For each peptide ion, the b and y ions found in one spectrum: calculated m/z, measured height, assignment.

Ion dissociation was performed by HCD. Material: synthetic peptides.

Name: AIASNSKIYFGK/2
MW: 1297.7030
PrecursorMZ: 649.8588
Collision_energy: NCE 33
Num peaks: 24
147.113 26 y1
185.128 100 b2
204.134 60 y2
256.166 31 b3
343.198 5 b4
351.203 42 y3
421.742 2 y7++
457.241 1 b5
478.764 11 y8++
514.266 51 y4
522.280 32 y9++
544.273 2 b6
557.798 82 y10++
614.340 19 y11++
627.350 33 y5
672.367 5 b7
755.445 18 y6
785.452 14 b8
842.477 35 y7
948.515 10 b9
956.520 37 y8
1043.552 52 y9
1095.583 5 b10
1114.589 91 y10

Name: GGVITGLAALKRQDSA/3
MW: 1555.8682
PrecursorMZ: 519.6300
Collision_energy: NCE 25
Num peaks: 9
214.119 17 b3
327.203 5 b4
428.250 2 b5
480.267 2 y9++
536.809 2 y10++
565.320 33 y11++
615.844 100 y12++
672.386 87 y13++
721.920 5 y14++

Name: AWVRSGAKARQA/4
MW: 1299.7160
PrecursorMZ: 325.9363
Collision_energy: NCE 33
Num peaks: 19
218.114 5 y2
258.124 5 b2
287.177 7 y5++
348.540 13 y10+++
357.192 7 b3
374.215 30 y3
394.722 6 y8++
410.567 4 y11+++
428.743 5 b8++
445.252 100 y4
464.262 10 b9++
472.773 13 y9++
522.307 72 y10++
542.312 3 b10++
573.347 17 y5
644.384 3 y6
657.347 8 b6
701.405 4 y7
788.437 6 y8

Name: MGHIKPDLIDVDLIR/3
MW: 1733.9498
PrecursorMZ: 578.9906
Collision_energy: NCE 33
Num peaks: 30
175.119 13 y1
189.069 1 b2
288.203 5 y2
326.128 31 b3
390.197 12 b7++
401.287 28 y3
439.212 17 b4
446.739 23 b8++
503.281 4 b9++
516.314 42 y4
560.795 11 b10++
567.307 5 b5
584.832 3 y10++
615.382 38 y5
648.880 5 y11++
664.360 1 b6
667.842 2 b12++
705.422 2 y12++
730.409 100 y6
773.951 1 y13++
779.387 7 b7
802.462 3 y14++
843.493 20 y7
892.471 17 b8
956.578 6 y8
1005.555 2 b9
1071.604 2 y9
1120.582 2 b10
1168.657 8 y10
1296.752 1 y11

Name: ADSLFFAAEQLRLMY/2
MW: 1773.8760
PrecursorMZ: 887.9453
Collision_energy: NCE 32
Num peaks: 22
182.081 17 y1
187.071 17 b2
274.103 75 b3
313.122 13 y2
387.187 30 b4
426.206 2 y3
534.256 29 b5
582.307 44 y4
675.346 4 b12++
681.324 10 b6
695.391 26 y5
752.361 7 b7
823.449 36 y6
952.492 47 y7
1023.529 76 y8
1094.566 98 y9
1193.584 2 b11
1241.635 100 y10
1349.685 13 b12
1388.703 49 y11
1462.769 6 b13
1593.809 2 b14

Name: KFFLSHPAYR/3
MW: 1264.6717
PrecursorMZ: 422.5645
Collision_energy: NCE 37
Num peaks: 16
175.119 21 y1
253.640 12 y4++
276.171 1 b2
322.169 6 y5++
338.182 11 y2
365.685 3 y6++
409.219 25 y3
422.227 3 y7++
423.239 1 b3
495.761 2 y8++
506.272 100 y4
623.355 1 b5
643.331 11 y5
730.363 29 y6
843.447 15 y7
990.516 2 y8

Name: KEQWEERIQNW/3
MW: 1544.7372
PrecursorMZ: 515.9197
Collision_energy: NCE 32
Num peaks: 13
205.097 100 y1
258.145 14 b2
319.140 13 y2
351.166 8 b5++
386.203 14 b3
493.738 67 b7++
550.280 28 b8++
572.283 24 b4
614.309 88 b9++
671.331 91 b10++
701.325 19 b5
716.384 14 y5
1099.553 20 b8

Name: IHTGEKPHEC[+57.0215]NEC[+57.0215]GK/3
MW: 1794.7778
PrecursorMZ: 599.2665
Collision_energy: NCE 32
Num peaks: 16
147.113 6 y1
204.134 10 y2
251.150 70 b2
352.198 6 b3
364.165 11 y3
517.195 4 y8++
565.721 14 y9++
629.769 10 y10++
694.290 3 y11++
722.801 24 y12++
767.281 9 y6
773.325 100 y13++
841.854 4 y14++
896.324 10 y7
1033.383 4 y8
1130.435 25 y9

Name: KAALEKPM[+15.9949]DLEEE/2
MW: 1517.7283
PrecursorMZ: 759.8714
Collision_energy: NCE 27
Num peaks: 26
148.060 20 y1
200.139 22 b2
271.176 17 b3
277.103 20 y2
384.261 30 b4
406.146 9 y3
443.247 3 b8++
500.760 15 b9++
513.303 46 b5
519.230 6 y4
557.302 27 b10++
621.824 74 b11++
634.257 3 y5
641.398 48 b6
686.345 100 b12++
738.451 2 b7
878.345 44 y7
885.486 9 b8
1000.513 12 b9
1006.440 17 y8
1113.597 16 b10
1135.482 17 y9
1242.640 16 b11
1248.566 10 y10
1319.604 20 y11
1390.641 13 y12

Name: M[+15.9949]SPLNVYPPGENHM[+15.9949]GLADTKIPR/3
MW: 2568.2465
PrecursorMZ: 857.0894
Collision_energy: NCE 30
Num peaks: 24
235.075 10 b2
272.172 7 y2
332.127 2 b3
385.256 2 y3
445.212 3 b4
559.254 3 b5
614.398 10 y5
658.323 12 b6
684.856 1 y12++
729.425 2 y6
777.888 1 y14++
800.462 2 y7
821.386 5 b7
826.415 9 y15++
874.941 100 y16++
956.473 36 y17++
970.568 5 y9
1006.007 7 y18++
1063.028 11 y19++
1117.603 2 y10
1119.570 2 y20++
1168.097 5 y21++
1651.822 2 y15
1748.875 1 y16

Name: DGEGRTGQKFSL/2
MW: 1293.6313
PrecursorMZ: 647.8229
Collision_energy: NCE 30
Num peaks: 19
132.102 7 y1
173.056 7 b2
219.134 23 y2
302.098 6 b3
366.202 11 y3
401.178 2 b8++
465.225 12 b9++
494.297 10 y4
497.277 12 y9++
515.221 9 b5
538.760 100 b10++
561.799 4 y10++
582.276 61 b11++
590.309 50 y11++
673.290 5 b7
780.425 4 y7
801.349 40 b8
929.444 42 b9
1076.512 7 b10

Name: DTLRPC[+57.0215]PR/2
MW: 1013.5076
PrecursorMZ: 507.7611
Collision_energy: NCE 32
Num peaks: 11
175.119 9 y1
217.082 8 b2
265.131 2 y4++
272.172 4 y2
343.182 2 y5++
399.724 3 y6++
450.248 100 y7++
486.267 15 b4
529.255 54 y4
743.350 13 b6
840.403 5 b7